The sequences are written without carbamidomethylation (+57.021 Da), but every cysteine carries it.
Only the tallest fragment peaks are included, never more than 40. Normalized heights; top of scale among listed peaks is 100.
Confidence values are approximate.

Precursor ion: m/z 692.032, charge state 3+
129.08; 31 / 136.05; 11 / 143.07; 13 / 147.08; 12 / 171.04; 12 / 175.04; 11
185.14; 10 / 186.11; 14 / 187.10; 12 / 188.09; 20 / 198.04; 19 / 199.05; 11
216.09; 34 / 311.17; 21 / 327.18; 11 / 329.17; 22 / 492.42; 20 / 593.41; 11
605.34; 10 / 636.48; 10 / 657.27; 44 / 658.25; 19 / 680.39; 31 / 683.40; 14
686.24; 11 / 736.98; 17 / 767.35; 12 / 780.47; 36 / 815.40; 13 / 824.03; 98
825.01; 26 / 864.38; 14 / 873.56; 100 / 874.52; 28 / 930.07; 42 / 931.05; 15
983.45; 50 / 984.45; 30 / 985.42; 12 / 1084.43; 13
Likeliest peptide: NTIVSSLSSSDPTKPSLGQR
Certainty: 99%
Mods: none; Molecular formula: C86H148N26O33; Explained intensity: 70%; Bonds covered: 10 of 19; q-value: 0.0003; From protein: Uncharacterized protein (A0A913XDE6); Protein's organism: Exaiptasia diaphana; Observed mass: 2073.074 Da
Peak identities:
y1+: 175.04
a2+: 188.09
b2-H2O+: 198.04
b2+: 216.09
b3-H2O+: 311.17
b3+: 329.17
y9++: 492.42
y11++: 593.41
y6+: 657.27
y6+ isotope: 658.25
y13++: 680.39
precursor-H2O+++: 686.24
y14++: 736.98
y7-H2O+: 767.35
y15++: 780.47
y16++: 824.03
y17-H2O++: 864.38
y17++: 873.56
y18++: 930.07
y9+: 983.45
y9+ isotope: 984.45

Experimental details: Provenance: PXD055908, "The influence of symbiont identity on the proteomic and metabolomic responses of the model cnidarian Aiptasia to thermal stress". Organism: Exaiptasia diaphana. Sample conditions: material: host tissue fraction (symbionts removed). The sample was digested using trypsin. Spectra were acquired by HCD fragmentation; the instrument was Orbitrap Fusion Lumos. The fragment scans are low resolution (about ±0.5 m/z).